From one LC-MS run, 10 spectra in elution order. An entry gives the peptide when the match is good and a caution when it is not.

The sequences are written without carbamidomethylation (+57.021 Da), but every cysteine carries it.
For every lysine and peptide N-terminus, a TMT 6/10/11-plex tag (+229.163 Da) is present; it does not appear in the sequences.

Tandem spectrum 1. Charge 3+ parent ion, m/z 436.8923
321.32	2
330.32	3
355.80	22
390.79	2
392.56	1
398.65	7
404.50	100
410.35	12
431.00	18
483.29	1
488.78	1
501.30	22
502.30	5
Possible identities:
- SPARS[+79.9663]PATGR (high)
Modifications: phosphorylation on S5 | Formula: C48[13C]4H91N17[15N]O19P | Monoisotopic mass: 1307.6550 Da | Mass error: +0.1 ppm | Bonds covered: 2 of 9
Matched peaks: parent-H3PO4+++ = 404.50, y5+ = 501.30, b5-H3PO4++ = 355.80, parent-H2O+++ = 431.00, y5+ M+1 = 502.30, b4++ = 321.32

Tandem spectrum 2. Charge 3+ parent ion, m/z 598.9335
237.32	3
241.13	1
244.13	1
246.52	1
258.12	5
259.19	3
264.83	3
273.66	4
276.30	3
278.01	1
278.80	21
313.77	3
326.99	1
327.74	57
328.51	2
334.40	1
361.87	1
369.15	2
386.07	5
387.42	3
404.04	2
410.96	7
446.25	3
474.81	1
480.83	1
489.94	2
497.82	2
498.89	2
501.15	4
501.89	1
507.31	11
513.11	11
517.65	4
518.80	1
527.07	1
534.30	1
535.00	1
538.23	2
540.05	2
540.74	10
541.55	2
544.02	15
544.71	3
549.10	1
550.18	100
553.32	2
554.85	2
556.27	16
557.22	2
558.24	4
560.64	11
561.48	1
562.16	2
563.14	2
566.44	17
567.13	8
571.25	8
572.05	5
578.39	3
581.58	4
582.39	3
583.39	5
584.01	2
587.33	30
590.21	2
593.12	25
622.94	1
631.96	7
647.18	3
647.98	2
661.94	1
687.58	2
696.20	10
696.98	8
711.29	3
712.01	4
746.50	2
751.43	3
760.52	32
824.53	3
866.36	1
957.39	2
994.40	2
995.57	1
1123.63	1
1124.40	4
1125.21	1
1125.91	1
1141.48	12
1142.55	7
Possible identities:
- SRT[+79.9663]PSASHEEQQE (moderate)
- S[+79.9663]RTPSASHEEQQE (very low)
Matched peaks (top candidate): b12+++ = 550.18, b11++ = 760.52, parent-H2O+++ = 593.12, b3-H3PO4++ = 278.80, parent-H3PO4+++ = 566.44, b3-H3PO4+ = 556.27, y10+ = 1141.48, b11+++ = 507.31, b10++ = 696.20, y10++ = 571.25, y10+ M+1 = 1142.55, b9++ = 631.96, y2-H2O+ = 258.12, y3-H2O+ = 386.07, b10-H3PO4++ = 647.18, b4+ = 751.43, b2++ = 237.32, y2+ = 276.30, b11-H3PO4++ = 711.29, b12++ = 824.53, b7++ = 498.89, y3+ = 404.04, b3-H3PO4+ M+1 = 557.22

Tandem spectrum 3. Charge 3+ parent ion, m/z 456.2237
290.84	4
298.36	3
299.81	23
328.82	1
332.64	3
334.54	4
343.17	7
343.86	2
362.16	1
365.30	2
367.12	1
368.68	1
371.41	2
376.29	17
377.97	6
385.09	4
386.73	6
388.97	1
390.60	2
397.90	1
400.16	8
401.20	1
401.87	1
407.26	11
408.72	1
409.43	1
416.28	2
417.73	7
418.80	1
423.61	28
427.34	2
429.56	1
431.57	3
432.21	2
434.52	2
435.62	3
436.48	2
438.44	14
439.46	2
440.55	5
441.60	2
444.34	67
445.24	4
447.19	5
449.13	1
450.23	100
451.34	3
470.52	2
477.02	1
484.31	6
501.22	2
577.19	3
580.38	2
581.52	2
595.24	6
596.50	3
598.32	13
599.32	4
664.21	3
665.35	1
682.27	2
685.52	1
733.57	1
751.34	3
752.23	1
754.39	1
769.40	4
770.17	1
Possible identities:
- S[+79.9663]PTSSPTPQR (high)
Modifications: phosphorylation on S1 | Formula: C51[13C]4H93N15[15N]O22P | Monoisotopic mass: 1365.6492 Da | Mass error: +0.0 ppm | Bonds covered: 4 of 9
Matched peaks: parent-H2O+++ = 450.23, parent-H3PO4+++ = 423.61, y5++ = 299.81, b5-H2O++ = 376.29, y5+ = 598.32, y3+ = 400.16, y6++ = 343.17, b3+ = 595.24, y7++ = 386.73, y5+ M+1 = 599.32, b5+ = 769.40, y3+ M+1 = 401.20

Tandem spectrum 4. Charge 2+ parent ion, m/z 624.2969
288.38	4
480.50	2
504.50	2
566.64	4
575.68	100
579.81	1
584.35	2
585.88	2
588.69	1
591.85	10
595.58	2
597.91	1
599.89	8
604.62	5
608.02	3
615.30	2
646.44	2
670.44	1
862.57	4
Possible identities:
- SYPS[+79.9663]SELR (low)
- SYPSS[+79.9663]ELR (very low)
- S[+79.9663]YPSSELR (very low)
Matched peaks (top candidate): parent-H3PO4++ = 575.68, y2+ = 288.38, b6-H3PO4+ = 862.57, b4-H3PO4+ = 646.44, y6-H3PO4+ = 670.44

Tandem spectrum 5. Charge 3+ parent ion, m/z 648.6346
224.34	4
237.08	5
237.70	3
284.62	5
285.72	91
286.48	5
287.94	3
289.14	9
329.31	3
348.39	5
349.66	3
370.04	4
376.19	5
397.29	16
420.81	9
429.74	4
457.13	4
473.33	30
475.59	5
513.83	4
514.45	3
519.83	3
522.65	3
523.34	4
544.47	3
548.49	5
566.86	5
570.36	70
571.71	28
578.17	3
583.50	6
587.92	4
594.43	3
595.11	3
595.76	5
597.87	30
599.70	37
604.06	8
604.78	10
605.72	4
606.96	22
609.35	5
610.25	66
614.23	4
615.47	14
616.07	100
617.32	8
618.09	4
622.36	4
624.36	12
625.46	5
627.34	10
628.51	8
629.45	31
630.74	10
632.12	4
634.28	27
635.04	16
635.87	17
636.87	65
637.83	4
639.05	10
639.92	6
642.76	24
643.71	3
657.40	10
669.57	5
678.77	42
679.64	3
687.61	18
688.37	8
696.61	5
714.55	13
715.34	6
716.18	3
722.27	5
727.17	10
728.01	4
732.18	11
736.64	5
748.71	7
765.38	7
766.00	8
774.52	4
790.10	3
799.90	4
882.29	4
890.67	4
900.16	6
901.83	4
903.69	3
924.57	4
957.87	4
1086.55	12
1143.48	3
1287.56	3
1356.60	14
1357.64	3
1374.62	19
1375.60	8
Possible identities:
- S[+79.9663]PGT[+79.9663]PAGEGSGSPPK (very high)
Modifications: phosphorylation on S1 and phosphorylation on T4 | Formula: C71[13C]8H130N18[15N]2O32P2 | Monoisotopic mass: 1942.8844 Da | Mass error: -1.3 ppm | Bonds covered: 7 of 14
Matched peaks: y3++ = 285.72, y3+ = 570.36, b12-H2O++ = 678.77, y11-H2O++ = 597.87, y2+ = 473.33, b4-H3PO4+ = 634.28, parent-H2O+++ = 642.76, y11++ or b10-H2O++ = 606.96, b12+ = 1374.62, b13-H3PO4++ = 687.61, b1+ = 397.29, b12-H2O+ = 1356.60, y5+ = 714.55, b8+ = 1086.55, y4+ = 657.40, b12-H3PO4++ = 639.05, y7-H2O++ = 420.81, b12+ M+1 = 1375.60, b10-H3PO4++ = 566.86, y14++ = 774.52, y4++ = 329.31, b12-H2O+ M+1 = 1357.64, b11+ = 1287.56, b9+ = 1143.48

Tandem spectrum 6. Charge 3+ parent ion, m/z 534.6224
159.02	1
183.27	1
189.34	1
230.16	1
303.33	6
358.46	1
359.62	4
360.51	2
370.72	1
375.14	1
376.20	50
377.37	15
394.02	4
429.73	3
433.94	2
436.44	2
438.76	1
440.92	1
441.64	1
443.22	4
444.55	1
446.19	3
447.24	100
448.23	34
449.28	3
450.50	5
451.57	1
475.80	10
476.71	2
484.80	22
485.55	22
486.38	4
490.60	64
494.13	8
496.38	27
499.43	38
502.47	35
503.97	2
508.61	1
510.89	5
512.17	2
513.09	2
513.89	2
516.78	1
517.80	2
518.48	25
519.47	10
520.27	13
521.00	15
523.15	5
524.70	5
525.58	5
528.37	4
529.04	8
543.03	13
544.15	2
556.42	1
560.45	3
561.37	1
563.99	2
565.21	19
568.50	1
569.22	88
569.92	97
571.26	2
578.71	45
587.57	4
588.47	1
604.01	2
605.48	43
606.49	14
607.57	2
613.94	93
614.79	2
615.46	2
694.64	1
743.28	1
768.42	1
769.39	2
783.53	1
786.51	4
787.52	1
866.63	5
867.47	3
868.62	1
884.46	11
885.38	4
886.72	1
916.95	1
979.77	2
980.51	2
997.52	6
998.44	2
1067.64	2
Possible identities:
- TIS[+79.9663]DGTISAAK (moderate)
- T[+79.9663]ISDGTISAAK (very low)
Matched peaks (top candidate): y2+ = 447.24, b10++ = 613.94, b9-H2O++ = 569.22, b7-H2O++ = 490.60, y1+ = 376.20, b9++ = 578.71, y4+ = 605.48, b7++ = 499.43, y2+ M+1 = 448.23, y8++ = 496.38, y3+ = 518.48, b10-H3PO4++ = 565.21, y1+ M+1 = 377.37, y4+ M+1 = 606.49, b8++ = 543.03, b6+ = 884.46, y3+ M+1 = 519.47, parent-H2O+++ = 529.04, b7+ = 997.52, b7-H3PO4++ = 450.50, b6-H3PO4++ = 394.02, b6-H3PO4+ = 786.51, b6+ M+1 = 885.38, b7+ M+1 = 998.44, b6-H3PO4+ M+1 = 787.52

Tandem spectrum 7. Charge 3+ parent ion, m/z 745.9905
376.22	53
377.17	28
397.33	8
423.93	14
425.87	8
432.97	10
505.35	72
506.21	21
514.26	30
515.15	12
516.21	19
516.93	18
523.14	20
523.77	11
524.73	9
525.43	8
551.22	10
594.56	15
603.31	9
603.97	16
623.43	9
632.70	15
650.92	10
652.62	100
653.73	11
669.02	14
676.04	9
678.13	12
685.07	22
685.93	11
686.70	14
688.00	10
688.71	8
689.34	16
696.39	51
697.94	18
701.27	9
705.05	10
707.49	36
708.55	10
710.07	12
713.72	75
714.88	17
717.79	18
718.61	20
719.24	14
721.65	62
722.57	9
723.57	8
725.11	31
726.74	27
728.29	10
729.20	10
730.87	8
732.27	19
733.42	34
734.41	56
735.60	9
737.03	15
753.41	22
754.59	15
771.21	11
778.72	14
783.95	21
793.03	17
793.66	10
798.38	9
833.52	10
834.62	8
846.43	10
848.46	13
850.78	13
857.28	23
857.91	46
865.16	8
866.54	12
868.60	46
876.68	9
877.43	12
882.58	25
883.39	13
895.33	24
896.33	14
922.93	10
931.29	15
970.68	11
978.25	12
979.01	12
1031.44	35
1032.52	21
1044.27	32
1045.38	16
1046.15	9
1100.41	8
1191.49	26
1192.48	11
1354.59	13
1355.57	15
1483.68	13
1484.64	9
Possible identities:
- SPDTSAY[+79.9663]CYETM[+15.9949]EK (low)
- S[+79.9663]PDTSAYCYETM[+15.9949]EK (very low)
- SPDT[+79.9663]SAYCYETM[+15.9949]EK (very low)
- SPDTS[+79.9663]AYCYETM[+15.9949]EK (very low)
Matched peaks (top candidate): y2+ = 505.35, y1+ = 376.22, b7+ = 1031.44, b10-H2O++ = 733.42, y8++ = 725.11, b8+ = 1191.49, y5+ = 882.58, y4+ = 753.41, b7+ M+1 = 1032.52, y2+ M+1 = 506.21, b11-H2O++ = 783.95, b7++ = 516.21, b11++ = 793.03, y5+ M+1 = 883.39, b10+ = 1483.68, b9+ = 1354.59, b12++ = 866.54, b8+ M+1 = 1192.48, b10+ M+1 = 1484.64, y7++ = 603.31

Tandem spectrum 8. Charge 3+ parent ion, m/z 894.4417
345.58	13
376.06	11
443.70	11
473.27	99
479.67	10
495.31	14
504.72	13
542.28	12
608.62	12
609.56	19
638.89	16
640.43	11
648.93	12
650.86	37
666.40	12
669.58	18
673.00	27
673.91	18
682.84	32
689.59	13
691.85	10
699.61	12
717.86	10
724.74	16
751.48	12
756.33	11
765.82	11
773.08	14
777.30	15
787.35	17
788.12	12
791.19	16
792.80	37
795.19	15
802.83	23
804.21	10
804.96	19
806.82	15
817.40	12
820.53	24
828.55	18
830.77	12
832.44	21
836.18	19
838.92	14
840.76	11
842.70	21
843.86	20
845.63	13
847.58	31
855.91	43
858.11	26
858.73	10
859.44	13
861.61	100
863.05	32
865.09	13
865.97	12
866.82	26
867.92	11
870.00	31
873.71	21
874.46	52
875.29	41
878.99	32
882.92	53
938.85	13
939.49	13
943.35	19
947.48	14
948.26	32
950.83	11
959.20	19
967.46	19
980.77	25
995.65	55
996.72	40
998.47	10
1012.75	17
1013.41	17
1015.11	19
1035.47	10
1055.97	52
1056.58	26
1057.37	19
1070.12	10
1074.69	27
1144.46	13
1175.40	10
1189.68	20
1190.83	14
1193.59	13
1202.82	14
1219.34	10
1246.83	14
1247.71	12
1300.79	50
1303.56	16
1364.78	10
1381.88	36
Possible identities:
- HEGLAETPETSPESLSFS[+79.9663]PK (very high)
Modifications: phosphorylation on S18 | Formula: C109[13C]8H184N25[15N]2O42P | Monoisotopic mass: 2680.3039 Da | Mass error: -0.2 ppm | Bonds covered: 9 of 19
Matched peaks: parent-H3PO4+++ = 861.61, y2+ = 473.27, y5+ = 874.46, y9+ = 1300.79, y9++ = 650.86, b11+ = 1381.88, b16++ = 948.26, y7+ = 1074.69, y13++ = 858.11, y4+ = 787.35, y9-H3PO4+ = 1202.82, y4-H3PO4+ = 689.59, b9+ = 1193.59, b4+ = 666.40, y3+ = 640.43

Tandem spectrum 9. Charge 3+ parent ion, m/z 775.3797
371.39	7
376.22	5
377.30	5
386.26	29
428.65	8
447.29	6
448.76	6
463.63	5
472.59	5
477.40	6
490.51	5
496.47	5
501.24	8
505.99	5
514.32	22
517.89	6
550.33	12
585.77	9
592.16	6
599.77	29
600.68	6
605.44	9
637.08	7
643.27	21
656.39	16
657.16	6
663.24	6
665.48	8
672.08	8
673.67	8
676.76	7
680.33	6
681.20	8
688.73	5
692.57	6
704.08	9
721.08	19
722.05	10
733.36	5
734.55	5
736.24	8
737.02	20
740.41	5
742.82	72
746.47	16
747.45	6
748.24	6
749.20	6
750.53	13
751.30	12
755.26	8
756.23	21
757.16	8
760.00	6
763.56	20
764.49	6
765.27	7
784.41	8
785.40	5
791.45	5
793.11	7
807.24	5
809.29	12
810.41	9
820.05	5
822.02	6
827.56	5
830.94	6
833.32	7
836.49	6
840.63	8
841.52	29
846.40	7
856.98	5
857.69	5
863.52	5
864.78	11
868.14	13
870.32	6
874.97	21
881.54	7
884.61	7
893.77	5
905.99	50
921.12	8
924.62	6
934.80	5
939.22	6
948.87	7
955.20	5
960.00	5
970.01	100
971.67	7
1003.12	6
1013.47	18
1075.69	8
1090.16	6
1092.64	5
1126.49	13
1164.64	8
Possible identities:
- RASS[+79.9663]EMGAVLEQLEQPNR (low)
- RAS[+79.9663]SEMGAVLEQLEQPNR (low)
Matched peaks (top candidate): y17++ or b15++ = 970.01, parent-H3PO4+++ = 742.82, b14++ = 905.99, b13++ = 841.52, b9++ = 599.77, y3+ or b1+ = 386.26, y4+ = 514.32, y5+ = 643.27, y6+ = 756.23, b11++ = 721.08, y8+ = 1013.47, b10++ = 656.39, y9+ = 1126.49, b8++ = 550.33, b15-H3PO4++ or y17-H3PO4++ = 921.12, b11-H3PO4++ = 672.08, y6+ M+1 = 757.16, b17++ = 1075.69, b8-H3PO4++ = 501.24, b14-H3PO4++ = 856.98

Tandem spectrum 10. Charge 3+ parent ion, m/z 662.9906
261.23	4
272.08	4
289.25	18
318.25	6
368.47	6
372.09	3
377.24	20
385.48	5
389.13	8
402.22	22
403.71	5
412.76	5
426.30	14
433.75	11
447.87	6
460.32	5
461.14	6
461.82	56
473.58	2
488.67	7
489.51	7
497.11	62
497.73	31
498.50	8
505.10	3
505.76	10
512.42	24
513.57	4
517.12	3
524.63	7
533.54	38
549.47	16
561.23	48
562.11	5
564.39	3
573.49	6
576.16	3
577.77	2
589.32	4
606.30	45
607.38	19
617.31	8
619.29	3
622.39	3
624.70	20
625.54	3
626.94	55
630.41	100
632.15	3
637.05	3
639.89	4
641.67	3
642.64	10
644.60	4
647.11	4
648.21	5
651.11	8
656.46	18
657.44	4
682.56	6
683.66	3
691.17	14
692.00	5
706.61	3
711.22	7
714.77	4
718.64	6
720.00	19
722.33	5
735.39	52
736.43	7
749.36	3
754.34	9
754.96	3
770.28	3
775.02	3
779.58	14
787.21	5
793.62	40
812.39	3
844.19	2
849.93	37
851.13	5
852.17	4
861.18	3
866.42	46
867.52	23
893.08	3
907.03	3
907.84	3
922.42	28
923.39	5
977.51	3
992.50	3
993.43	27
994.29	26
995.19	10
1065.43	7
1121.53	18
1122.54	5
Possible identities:
- TLET[+79.9663]PAAQMEGFLNR (high)
- T[+79.9663]LETPAAQMEGFLNR (very low)
Modifications: phosphorylation on T4 | Formula: C80[13C]4H137N21[15N]O29PS | Monoisotopic mass: 1985.9485 Da | Mass error: +0.8 ppm | Bonds covered: 9 of 14
Matched peaks (top candidate): parent-H3PO4+++ = 630.41, b7++ = 497.11, b6++ = 461.82, b9++ = 626.94, y6+ = 735.39, b8++ = 561.23, y7+ = 866.42, y5+ = 606.30, b12++ = 793.62, y9++ = 533.54, b13++ = 849.93, b6+ = 922.42, b7+ = 993.43, b8-H3PO4++ = 512.42, y7+ M+1 = 867.52, y3+ = 402.22, b5-H3PO4++ = 377.24, y5+ M+1 = 607.38, b11++ = 720.00, y2+ = 289.25, b8+ = 1121.53, y4+ = 549.47, b2-H2O+ or b5++ = 426.30, b10++ = 691.17, y7++ = 433.75, b10-H3PO4++ = 642.64, b4+ = 754.34, y11++ = 617.31, y9+ = 1065.43, y6+ M+1 = 736.43, b6+ M+1 = 923.39, b8+ M+1 = 1122.54, y5-NH3+ = 589.32, y2-NH3+ = 272.08, b9-H3PO4++ = 577.77

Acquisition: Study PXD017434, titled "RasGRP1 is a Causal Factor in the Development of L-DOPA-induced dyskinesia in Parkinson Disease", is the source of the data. Sample species: Mus musculus. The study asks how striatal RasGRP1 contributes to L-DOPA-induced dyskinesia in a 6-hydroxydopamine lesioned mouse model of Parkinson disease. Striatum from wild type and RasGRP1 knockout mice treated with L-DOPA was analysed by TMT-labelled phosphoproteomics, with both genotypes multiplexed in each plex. Sample details: material: striatum; treatment: L-DOPA; extract: phosphopeptide enrichment (Fe-NTA). The protease used was trypsin. Fragment spectra were generated by CID and measured on Orbitrap Fusion. MS2 resolution: low (0.5 m/z tolerance).